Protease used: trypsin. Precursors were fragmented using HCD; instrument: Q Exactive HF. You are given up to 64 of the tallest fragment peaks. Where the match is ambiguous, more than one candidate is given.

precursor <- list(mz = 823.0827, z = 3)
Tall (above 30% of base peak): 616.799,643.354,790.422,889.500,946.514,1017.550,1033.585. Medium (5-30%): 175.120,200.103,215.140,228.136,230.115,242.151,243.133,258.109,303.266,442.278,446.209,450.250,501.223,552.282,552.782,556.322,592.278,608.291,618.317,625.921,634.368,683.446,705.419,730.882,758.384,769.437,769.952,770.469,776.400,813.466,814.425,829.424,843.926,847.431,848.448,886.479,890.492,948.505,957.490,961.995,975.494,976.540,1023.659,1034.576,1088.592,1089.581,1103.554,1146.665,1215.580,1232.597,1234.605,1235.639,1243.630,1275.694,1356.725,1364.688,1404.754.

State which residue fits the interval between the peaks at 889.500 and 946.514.
Difference 57.014, in line with glycine (G) (residue mass 57.021).

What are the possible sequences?
TGASFQK(prop)AQQEFAAGVFSNPAVR [90%]

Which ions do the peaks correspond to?
mz,ion
175.120,y1 +R
442.278,y4 +PAV
556.322,y5 +N
643.354,y6 +S
790.422,y7 +F
889.500,y8 +V
946.514,y9 +G
1017.550,y10 +A
1088.592,y11 +A
1364.688,y13 +EF
230.115,b3 +TGA
592.278,b6 +SFQ
776.400,b7 +K(prop)
847.431,b8 +A
975.494,b9 +Q
1103.554,b10 +Q
552.282,b10²⁺
1232.597,b11 +E
616.799,b11²⁺
446.209,b5-H2O
758.384,b7-H2O
829.424,b8-H2O
957.490,b9-H2O
1215.580,b11-NH3
608.291,b11-NH3²⁺
200.103,AQ internal
228.136,AGV internal
258.109,QE internal
552.782,b10²⁺ isotope

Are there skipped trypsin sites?
No site was missed.

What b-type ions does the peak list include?
b3, b6, b7, b8, b9, b10 and b11.

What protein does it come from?
Secretory carrier-associated membrane protein 3 (SCAMP3, O14828), residues 307 to 329.

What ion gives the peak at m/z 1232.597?
Identity of m/z 1232.597: b11 - the first 11 residues (TGASFQKAQQE), charge 1+.